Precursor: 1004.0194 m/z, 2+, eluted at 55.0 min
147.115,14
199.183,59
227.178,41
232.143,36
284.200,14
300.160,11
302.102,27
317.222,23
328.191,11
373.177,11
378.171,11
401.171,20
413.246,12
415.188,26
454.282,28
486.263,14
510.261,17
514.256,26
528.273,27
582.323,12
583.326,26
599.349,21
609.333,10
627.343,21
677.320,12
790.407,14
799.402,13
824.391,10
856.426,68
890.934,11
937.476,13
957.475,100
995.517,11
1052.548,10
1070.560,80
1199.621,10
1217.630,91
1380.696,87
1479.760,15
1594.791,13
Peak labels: {"y1+": 147.115, "y3+": 317.222, "y4+": 454.282, "y5+": 583.326, "y7+": 799.402, "y8+": 856.426, "y9+": 957.475, "y10+": 1070.560, "y11+": 1217.630, "y12+": 1380.696, "y13+": 1479.760, "y14+": 1594.791, "y16++": 890.934, "b2+": 227.178, "b3+": 284.200, "b4+": 413.246, "b5+": 528.273, "b6+": 627.343, "b7+": 790.407, "b8+": 937.476, "y10-H2O+": 1052.548, "y11-H2O+": 1199.621, "b5-H2O+": 510.261, "b6-H2O+": 609.333, "a2+": 199.183, "a6+": 599.349, "LGE internal": 300.160, "GED internal": 302.102, "DVY internal": 378.171, "GEDV internal": 401.171, "LGED internal": 415.188}
Call: LLGEDVYFLTGTDEHGLK (99%)
Elemental formula: C91H139N21O30 | Error: +12.2 ppm | Stretches of unproven order: T12-D13, G16-L17

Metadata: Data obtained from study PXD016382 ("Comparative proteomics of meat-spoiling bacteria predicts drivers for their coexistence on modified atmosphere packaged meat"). Conditions of this sample: material: bacterial cells; medium: meat simulation medium; time: exponential growth phase. Peptides were generated by digestion with trypsin. Fragmentation by HCD; spectra measured on Q Exactive HF-X.